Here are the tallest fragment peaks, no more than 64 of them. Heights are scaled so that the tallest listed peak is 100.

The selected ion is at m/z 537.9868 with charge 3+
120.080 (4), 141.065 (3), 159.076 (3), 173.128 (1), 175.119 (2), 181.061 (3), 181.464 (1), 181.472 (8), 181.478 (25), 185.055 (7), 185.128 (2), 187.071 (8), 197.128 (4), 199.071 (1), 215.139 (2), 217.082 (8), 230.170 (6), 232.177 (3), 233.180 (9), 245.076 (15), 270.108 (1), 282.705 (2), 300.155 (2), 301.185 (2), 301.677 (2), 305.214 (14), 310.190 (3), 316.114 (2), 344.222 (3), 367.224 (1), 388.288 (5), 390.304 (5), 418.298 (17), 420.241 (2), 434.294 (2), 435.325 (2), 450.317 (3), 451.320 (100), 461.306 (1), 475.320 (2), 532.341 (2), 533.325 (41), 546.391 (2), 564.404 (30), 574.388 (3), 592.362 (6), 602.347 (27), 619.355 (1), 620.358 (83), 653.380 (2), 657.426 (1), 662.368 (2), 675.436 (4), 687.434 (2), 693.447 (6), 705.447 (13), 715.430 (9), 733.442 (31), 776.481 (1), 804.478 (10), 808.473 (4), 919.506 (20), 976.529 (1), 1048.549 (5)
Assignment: (tmtpro)-LDSLADELK(tmtpro) (99%)
Modified residues: a TMTpro tag on the N-terminus and a TMTpro tag on K9; Chemical formula: C59[13C]14H124N12[15N]4O23; Error: +0.6 ppm; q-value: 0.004; Stretches of unproven order: none
Marked peaks: 159.076 [int(AD-28)] | 185.128 [int(LA)] | 187.071 [int(AD)] | 217.082 [int(DE-28)] | 245.076 [int(DE)] | 282.705 [y2^2] | 300.155 [int(LAD)] | 305.214 [whole tag] | 316.114 [int(ADE)] | 390.304 [a1] | 418.298 [b1] | 434.294 [y1-17] | 451.320 [y1] | 533.325 [b2] | 546.391 [y2-18] | 564.404 [y2] | 592.362 [a3] | 602.347 [b3-18] | 620.358 [b3] | 675.436 [y3-18] | 693.447 [y3] | 705.447 [a4] | 715.430 [b4-18] | 733.442 [b4] | 776.481 [a5] | 804.478 [b5] | 808.473 [y4] | 919.506 [b6] | 1048.549 [b7]

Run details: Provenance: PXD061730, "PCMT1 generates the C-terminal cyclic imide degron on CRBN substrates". Organisms in this study: Homo sapiens and Mus musculus. Experimental condition: run type: fraction series; material: hippocampus; tmt channels: wild type and Crbn knockout mice (4 each); fraction: 4. Protein cleavage by trypsin. Recorded with HCD fragmentation (instrument: Orbitrap Eclipse).